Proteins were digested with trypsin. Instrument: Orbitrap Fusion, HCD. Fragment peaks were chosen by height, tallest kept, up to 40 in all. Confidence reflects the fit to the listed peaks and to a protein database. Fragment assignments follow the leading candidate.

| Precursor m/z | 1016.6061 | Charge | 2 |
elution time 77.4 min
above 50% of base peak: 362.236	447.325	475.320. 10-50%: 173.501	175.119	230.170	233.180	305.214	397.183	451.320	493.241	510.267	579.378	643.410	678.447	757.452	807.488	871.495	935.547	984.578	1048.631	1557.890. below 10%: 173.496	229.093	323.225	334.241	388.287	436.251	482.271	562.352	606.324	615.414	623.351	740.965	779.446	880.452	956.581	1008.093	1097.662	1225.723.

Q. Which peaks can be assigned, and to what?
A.
m/z 451.320: y1 +K[+304.2071]
m/z 579.378: y2 +Q
m/z 678.447: y3 +V
m/z 807.488: y4 +E
m/z 935.547: y5 +Q
m/z 1048.631: y6 +I
m/z 1557.890: y11
m/z 779.446: y11++
m/z 362.236: b1 +[+304.2071]-G
m/z 475.320: b2 +I
m/z 643.410: b4 +PA
m/z 757.452: b5 +N
m/z 871.495: b6 +N
m/z 984.578: b7 +I
m/z 1097.662: b8 +I
m/z 1225.723: b9 +Q
m/z 562.352: y2-NH3
m/z 334.241: a1
m/z 447.325: a2
m/z 615.414: a4
m/z 956.581: a7
m/z 1008.093: precursor-NH3++
m/z 229.093: int NN
m/z 397.183: int PANN
m/z 510.267: int PANNI
m/z 623.351: int PANNII
m/z 305.214: whole tag

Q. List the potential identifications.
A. [+304.2071]-GIPANNIIQEVQK[+304.2071]
Confidence: confident, 99%

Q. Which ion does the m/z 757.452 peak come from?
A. The ion observed at m/z 757.452 is b5. It represents the first 5 residues (GIPAN), charge 1+.